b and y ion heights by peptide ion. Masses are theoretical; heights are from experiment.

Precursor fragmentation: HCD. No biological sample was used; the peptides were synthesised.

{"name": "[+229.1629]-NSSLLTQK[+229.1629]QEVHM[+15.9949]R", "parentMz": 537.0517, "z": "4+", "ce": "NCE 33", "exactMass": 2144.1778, "peakList": [
  {"mz": 631.361, "intensity": 10000, "ion": "b4"},
  {"mz": 518.277, "intensity": 5571, "ion": "b3"},
  {"mz": 701.377, "intensity": 5063, "ion": "y9++"},
  {"mz": 744.445, "intensity": 2913, "ion": "b5"},
  {"mz": 586.824, "intensity": 2659, "ion": "y7++"},
  {"mz": 650.853, "intensity": 2532, "ion": "y8++"},
  {"mz": 665.908, "intensity": 1519, "ion": "b8++"},
  {"mz": 757.919, "intensity": 1519, "ion": "y10++"},
  {"mz": 459.213, "intensity": 1393, "ion": "y3"},
  {"mz": 558.282, "intensity": 1266, "ion": "y4"},
  {"mz": 175.119, "intensity": 1140, "ion": "y1"},
  {"mz": 467.921, "intensity": 886, "ion": "y9+++"},
  {"mz": 230.110, "intensity": 759, "ion": "y3++"},
  {"mz": 687.324, "intensity": 759, "ion": "y5"},
  {"mz": 794.459, "intensity": 759, "ion": "b10++"},
  {"mz": 815.383, "intensity": 759, "ion": "y6"},
  {"mz": 431.245, "intensity": 633, "ion": "b2"},
  {"mz": 845.493, "intensity": 633, "ion": "b6"},
  {"mz": 279.644, "intensity": 380, "ion": "y4++"},
  {"mz": 344.213, "intensity": 380, "ion": "b1"},
  {"mz": 505.615, "intensity": 380, "ion": "y10+++"},
  {"mz": 729.938, "intensity": 380, "ion": "b9++"},
  {"mz": 322.154, "intensity": 253, "ion": "y2"},
  {"mz": 434.238, "intensity": 253, "ion": "y8+++"},
  {"mz": 601.331, "intensity": 253, "ion": "y13+++"},
  {"mz": 843.993, "intensity": 253, "ion": "b11++"},
  {"mz": 408.195, "intensity": 127, "ion": "y6++"}
]}

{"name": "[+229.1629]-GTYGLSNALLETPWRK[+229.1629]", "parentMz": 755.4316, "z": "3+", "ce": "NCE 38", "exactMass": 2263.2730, "peakList": [
  {"mz": 458.782, "intensity": 10000, "ion": "y5++"},
  {"mz": 376.276, "intensity": 9102, "ion": "y1"},
  {"mz": 608.324, "intensity": 5098, "ion": "b4"},
  {"mz": 721.408, "intensity": 4500, "ion": "b5"},
  {"mz": 993.520, "intensity": 4299, "ion": "b8"},
  {"mz": 1045.599, "intensity": 3601, "ion": "y6"},
  {"mz": 808.440, "intensity": 2800, "ion": "b6"},
  {"mz": 922.483, "intensity": 2800, "ion": "b7"},
  {"mz": 916.557, "intensity": 2700, "ion": "y5"},
  {"mz": 388.239, "intensity": 2600, "ion": "b2"},
  {"mz": 815.509, "intensity": 2500, "ion": "y4"},
  {"mz": 408.258, "intensity": 2300, "ion": "y4++"},
  {"mz": 1106.604, "intensity": 2200, "ion": "b9"},
  {"mz": 287.192, "intensity": 2100, "ion": "b1"},
  {"mz": 523.303, "intensity": 1801, "ion": "y6++"},
  {"mz": 857.496, "intensity": 1600, "ion": "y13++"},
  {"mz": 579.845, "intensity": 1300, "ion": "y7++"},
  {"mz": 1158.683, "intensity": 1300, "ion": "y7"},
  {"mz": 772.443, "intensity": 1100, "ion": "y11++"},
  {"mz": 939.028, "intensity": 1000, "ion": "y14++"},
  {"mz": 1219.688, "intensity": 1000, "ion": "b10"},
  {"mz": 728.927, "intensity": 900, "ion": "y10++"},
  {"mz": 945.010, "intensity": 900, "ion": "b15++"},
  {"mz": 1271.767, "intensity": 900, "ion": "y8"},
  {"mz": 828.985, "intensity": 800, "ion": "y12++"},
  {"mz": 636.387, "intensity": 700, "ion": "y8++"},
  {"mz": 671.906, "intensity": 700, "ion": "y9++"},
  {"mz": 1348.731, "intensity": 600, "ion": "b11"},
  {"mz": 1543.879, "intensity": 600, "ion": "y11"},
  {"mz": 266.692, "intensity": 500, "ion": "y2++"}
]}

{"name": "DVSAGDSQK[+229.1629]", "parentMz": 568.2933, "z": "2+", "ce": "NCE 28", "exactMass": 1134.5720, "peakList": [
  {"mz": 461.246, "intensity": 10000, "ion": "y7++"},
  {"mz": 763.415, "intensity": 9702, "ion": "y5"},
  {"mz": 376.276, "intensity": 6401, "ion": "y1"},
  {"mz": 591.366, "intensity": 5801, "ion": "y3"},
  {"mz": 215.103, "intensity": 4700, "ion": "b2"},
  {"mz": 504.334, "intensity": 4500, "ion": "y2"},
  {"mz": 417.730, "intensity": 3601, "ion": "y6++"},
  {"mz": 921.484, "intensity": 3601, "ion": "y7"},
  {"mz": 706.393, "intensity": 2900, "ion": "y4"},
  {"mz": 834.452, "intensity": 2500, "ion": "y6"},
  {"mz": 302.135, "intensity": 2400, "ion": "b3"},
  {"mz": 382.211, "intensity": 1200, "ion": "y5++"},
  {"mz": 430.193, "intensity": 1200, "ion": "b5"}
]}

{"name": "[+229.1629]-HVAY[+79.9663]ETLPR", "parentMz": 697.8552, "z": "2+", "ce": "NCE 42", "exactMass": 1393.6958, "peakList": [
  {"mz": 272.172, "intensity": 10000, "ion": "y2"},
  {"mz": 367.229, "intensity": 8799, "ion": "b1"},
  {"mz": 175.119, "intensity": 5000, "ion": "y1"},
  {"mz": 466.298, "intensity": 3999, "ion": "b2"},
  {"mz": 537.335, "intensity": 2700, "ion": "b3"},
  {"mz": 486.303, "intensity": 2600, "ion": "y4"},
  {"mz": 390.686, "intensity": 2200, "ion": "b4++"},
  {"mz": 385.256, "intensity": 1801, "ion": "y3"},
  {"mz": 1028.481, "intensity": 1300, "ion": "y8"},
  {"mz": 929.413, "intensity": 1200, "ion": "y7"},
  {"mz": 455.207, "intensity": 900, "ion": "b5++"},
  {"mz": 909.407, "intensity": 900, "ion": "b5"},
  {"mz": 780.364, "intensity": 700, "ion": "b4"},
  {"mz": 1010.455, "intensity": 500, "ion": "b6"},
  {"mz": 308.177, "intensity": 400, "ion": "y5++"},
  {"mz": 615.346, "intensity": 400, "ion": "y5"},
  {"mz": 858.376, "intensity": 300, "ion": "y6"},
  {"mz": 505.731, "intensity": 200, "ion": "b6++"},
  {"mz": 1123.539, "intensity": 200, "ion": "b7"}
]}